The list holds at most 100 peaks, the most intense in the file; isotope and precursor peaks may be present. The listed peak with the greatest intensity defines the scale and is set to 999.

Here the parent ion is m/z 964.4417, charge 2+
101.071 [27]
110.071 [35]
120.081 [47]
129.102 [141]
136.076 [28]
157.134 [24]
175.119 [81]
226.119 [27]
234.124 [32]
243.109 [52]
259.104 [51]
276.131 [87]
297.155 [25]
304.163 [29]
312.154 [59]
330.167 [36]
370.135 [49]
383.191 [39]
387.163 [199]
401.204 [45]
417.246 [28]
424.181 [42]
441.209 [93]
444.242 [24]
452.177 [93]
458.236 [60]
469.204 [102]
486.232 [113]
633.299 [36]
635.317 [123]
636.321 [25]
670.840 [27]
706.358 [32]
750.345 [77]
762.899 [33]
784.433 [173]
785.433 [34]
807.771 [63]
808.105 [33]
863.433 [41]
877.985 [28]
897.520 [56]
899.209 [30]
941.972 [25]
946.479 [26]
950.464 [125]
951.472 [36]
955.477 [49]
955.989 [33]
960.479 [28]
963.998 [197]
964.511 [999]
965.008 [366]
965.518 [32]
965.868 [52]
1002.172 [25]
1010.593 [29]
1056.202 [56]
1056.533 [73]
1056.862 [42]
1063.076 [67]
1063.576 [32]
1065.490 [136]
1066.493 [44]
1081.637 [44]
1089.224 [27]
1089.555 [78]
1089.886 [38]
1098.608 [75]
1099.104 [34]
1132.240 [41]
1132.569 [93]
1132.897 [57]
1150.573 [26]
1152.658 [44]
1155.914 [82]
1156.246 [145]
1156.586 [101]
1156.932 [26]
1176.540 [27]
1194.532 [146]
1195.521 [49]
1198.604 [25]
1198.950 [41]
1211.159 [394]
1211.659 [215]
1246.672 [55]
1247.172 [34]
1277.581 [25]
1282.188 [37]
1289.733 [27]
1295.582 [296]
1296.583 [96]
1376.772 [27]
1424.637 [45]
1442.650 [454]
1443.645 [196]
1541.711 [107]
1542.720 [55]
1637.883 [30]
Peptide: SGNQVFTEDSIDSMIER (confidence 0.99)
Modifications: none
Elemental formula: C79H126N22O32S
Calculated mass: 1926.8629 Da
Cleavages seen: 13 of 16
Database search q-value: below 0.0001
Order not fixed by the main ion series: S1-N3, S13-M14
What each peak is:
immonium Q 101.071
immonium F 120.081
y1 175.119
b3 259.104
y2 304.163
b4-NH3 370.135
b4 387.163
y3 417.246
a5 458.236
b5-NH3 469.204
b5 486.232
b6 633.299
y5 635.317
y5 isotope 636.321
y6 750.345
y7 863.433
y8 950.464
y8 isotope 951.472
y9 1065.490
y9 isotope 1066.493
y10 1194.532
y11-H2O 1277.581
y11 1295.582
y11 isotope 1296.583
y12-H2O 1424.637
y12 1442.650
y12 isotope 1443.645
y13 1541.711
y13 isotope 1542.720
Likely interfering peptide: ESLAAPQAGDVVHQLSHAAIIPSSLQPR, charge 3, m/z 964.85; its peaks: b3 330.167, b4 401.204, y7 784.433, y8 897.520, y10 1081.637, y12 1289.733, y13 1376.772

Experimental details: The biological material was derived from Akkermansia muciniphila ATCC BAA-835. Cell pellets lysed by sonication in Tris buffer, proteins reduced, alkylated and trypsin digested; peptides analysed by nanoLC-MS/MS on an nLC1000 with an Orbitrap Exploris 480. Sample conditions: strain: MucT (ATCC BAA-835); material: cells; medium: basal medium; treatment: vehicle control; time: 12 h. The digesting enzyme was trypsin. Precursors were fragmented using HCD; instrument: Orbitrap Exploris 480.